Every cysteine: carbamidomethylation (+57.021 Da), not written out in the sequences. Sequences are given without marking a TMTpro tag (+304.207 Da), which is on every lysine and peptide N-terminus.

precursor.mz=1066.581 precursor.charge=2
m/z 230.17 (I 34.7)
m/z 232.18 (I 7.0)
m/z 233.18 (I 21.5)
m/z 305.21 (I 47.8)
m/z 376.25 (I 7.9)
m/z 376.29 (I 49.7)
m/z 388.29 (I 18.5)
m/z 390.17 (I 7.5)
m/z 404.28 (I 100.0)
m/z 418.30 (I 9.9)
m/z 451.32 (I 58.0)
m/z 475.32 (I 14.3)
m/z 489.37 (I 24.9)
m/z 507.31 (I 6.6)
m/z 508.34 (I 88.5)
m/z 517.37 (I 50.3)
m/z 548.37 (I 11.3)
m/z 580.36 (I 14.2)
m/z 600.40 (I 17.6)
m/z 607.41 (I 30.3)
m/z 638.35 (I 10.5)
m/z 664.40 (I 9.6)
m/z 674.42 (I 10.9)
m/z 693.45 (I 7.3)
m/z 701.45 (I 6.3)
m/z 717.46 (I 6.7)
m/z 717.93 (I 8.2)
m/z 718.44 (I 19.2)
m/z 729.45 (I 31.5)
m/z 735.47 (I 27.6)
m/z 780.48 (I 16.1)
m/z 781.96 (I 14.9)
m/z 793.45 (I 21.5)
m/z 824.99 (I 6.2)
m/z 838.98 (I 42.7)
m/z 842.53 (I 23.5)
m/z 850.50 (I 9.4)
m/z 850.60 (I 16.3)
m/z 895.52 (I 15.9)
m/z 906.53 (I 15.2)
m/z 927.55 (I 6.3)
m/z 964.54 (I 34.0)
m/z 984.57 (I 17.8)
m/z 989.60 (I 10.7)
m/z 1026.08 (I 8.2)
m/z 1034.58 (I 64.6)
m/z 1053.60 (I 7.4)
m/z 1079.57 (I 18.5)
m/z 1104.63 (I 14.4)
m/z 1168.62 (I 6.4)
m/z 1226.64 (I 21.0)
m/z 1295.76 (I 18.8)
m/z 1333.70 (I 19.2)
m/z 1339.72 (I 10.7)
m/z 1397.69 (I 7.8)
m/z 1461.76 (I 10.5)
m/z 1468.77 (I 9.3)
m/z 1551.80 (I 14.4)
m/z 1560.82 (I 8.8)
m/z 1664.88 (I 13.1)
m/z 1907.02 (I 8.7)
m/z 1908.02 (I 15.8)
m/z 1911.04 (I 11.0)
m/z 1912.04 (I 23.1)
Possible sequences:
* VIM[Oxidation]ELFDNDQVGK | 99%
Calculated mass: 2131.1480 Da
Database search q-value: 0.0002
Source protein: Myoferlin (MYOF, Q9NZM1)
Residues: 1211-1223
Taxon: Homo sapiens
Order taken from the database: none
Annotation:
m/z 230.17 (I 34.7) = n/a
m/z 232.18 (I 7.0) = n/a
m/z 233.18 (I 21.5) = n/a
m/z 305.21 (I 47.8) = cleaved tag
m/z 376.25 (I 7.9) = n/a
m/z 376.29 (I 49.7) = a1
m/z 388.29 (I 18.5) = n/a
m/z 390.17 (I 7.5) = internal IM[Oxidation]E
m/z 404.28 (I 100.0) = b1
m/z 418.30 (I 9.9) = n/a
m/z 451.32 (I 58.0) = y1
m/z 475.32 (I 14.3) = n/a
m/z 489.37 (I 24.9) = a2
m/z 507.31 (I 6.6) = n/a
m/z 508.34 (I 88.5) = y2
m/z 517.37 (I 50.3) = b2
m/z 548.37 (I 11.3) = n/a
m/z 580.36 (I 14.2) = n/a
m/z 600.40 (I 17.6) = b3-CH4SO
m/z 607.41 (I 30.3) = y3
m/z 638.35 (I 10.5) = n/a
m/z 664.40 (I 9.6) = b3
m/z 674.42 (I 10.9) = n/a
m/z 693.45 (I 7.3) = n/a
m/z 701.45 (I 6.3) = n/a
m/z 717.46 (I 6.7) = y4-H2O
m/z 717.93 (I 8.2) = n/a
m/z 718.44 (I 19.2) = y4-NH3
m/z 729.45 (I 31.5) = b4-CH4SO
m/z 735.47 (I 27.6) = y4
m/z 780.48 (I 16.1) = n/a
m/z 781.96 (I 14.9) = n/a
m/z 793.45 (I 21.5) = b4
m/z 824.99 (I 6.2) = n/a
m/z 838.98 (I 42.7) = n/a
m/z 842.53 (I 23.5) = b5-CH4SO
m/z 850.50 (I 9.4) = y5
m/z 850.60 (I 16.3) = n/a
m/z 895.52 (I 15.9) = n/a
m/z 906.53 (I 15.2) = b5
m/z 927.55 (I 6.3) = n/a
m/z 964.54 (I 34.0) = y6
m/z 984.57 (I 17.8) = n/a
m/z 989.60 (I 10.7) = b6-CH4SO
m/z 1026.08 (I 8.2) = n/a
m/z 1034.58 (I 64.6) = prec-CH4SO^2
m/z 1053.60 (I 7.4) = b6
m/z 1079.57 (I 18.5) = y7
m/z 1104.63 (I 14.4) = b7-CH4SO
m/z 1168.62 (I 6.4) = b7
m/z 1226.64 (I 21.0) = y8
m/z 1295.76 (I 18.8) = n/a
m/z 1333.70 (I 19.2) = b9-CH4SO
m/z 1339.72 (I 10.7) = y9
m/z 1397.69 (I 7.8) = b9
m/z 1461.76 (I 10.5) = b10-CH4SO
m/z 1468.77 (I 9.3) = y10
m/z 1551.80 (I 14.4) = y11-CH4SO
m/z 1560.82 (I 8.8) = b11-CH4SO
m/z 1664.88 (I 13.1) = y12-CH4SO
m/z 1907.02 (I 8.7) = n/a
m/z 1908.02 (I 15.8) = n/a
m/z 1911.04 (I 11.0) = n/a
m/z 1912.04 (I 23.1) = n/a

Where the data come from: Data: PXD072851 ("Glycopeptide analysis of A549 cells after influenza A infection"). Sample conditions: organism: Homo sapiens; influenza A virus; strain: A549; material: cells; fraction: F13. Proteolysis: trypsin. These are HCD spectra.